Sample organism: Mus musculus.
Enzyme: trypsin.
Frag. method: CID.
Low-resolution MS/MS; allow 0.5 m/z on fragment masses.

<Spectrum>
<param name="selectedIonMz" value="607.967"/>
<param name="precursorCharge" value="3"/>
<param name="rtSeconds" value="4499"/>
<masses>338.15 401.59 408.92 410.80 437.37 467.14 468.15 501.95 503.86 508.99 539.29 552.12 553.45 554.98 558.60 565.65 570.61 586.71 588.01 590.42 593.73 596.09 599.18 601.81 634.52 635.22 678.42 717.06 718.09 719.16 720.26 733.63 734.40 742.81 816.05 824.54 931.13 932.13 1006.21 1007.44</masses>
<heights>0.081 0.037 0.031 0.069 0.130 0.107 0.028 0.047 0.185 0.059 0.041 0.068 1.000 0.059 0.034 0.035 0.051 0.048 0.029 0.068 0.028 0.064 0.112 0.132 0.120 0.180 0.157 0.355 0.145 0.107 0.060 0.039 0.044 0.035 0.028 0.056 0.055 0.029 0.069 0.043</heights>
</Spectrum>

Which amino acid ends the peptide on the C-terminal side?
Arginine, i.e. R.

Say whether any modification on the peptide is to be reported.
Yes, the following: a TMT 6/10/11-plex tag on the N-terminus.

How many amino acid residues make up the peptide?
A total of 13 residues.

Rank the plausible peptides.
1. [TMT6plex]-FNDITADVYSEYR (confidence 0.99)

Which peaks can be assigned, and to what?
338.15 -> y2+, 437.37 -> b6-H2O++, 467.14 -> y3+, 468.15 -> y3+ M+1, 503.86 -> b7++, 552.12 -> y9++, 553.45 -> b8++, 588.01 -> b3-H2O+, 601.81 -> precursor-H2O+++, 635.22 -> b9++, 678.42 -> b10++, 717.06 -> y5+, 718.09 -> y5+ M+1, 742.81 -> b11++, 816.05 -> y6+, 931.13 -> y7+, 932.13 -> y7+ M+1, 1006.21 -> b7+

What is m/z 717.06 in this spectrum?
mz=717.06; ion=y5+; description=the last 5 residues (YSEYR), charge 1+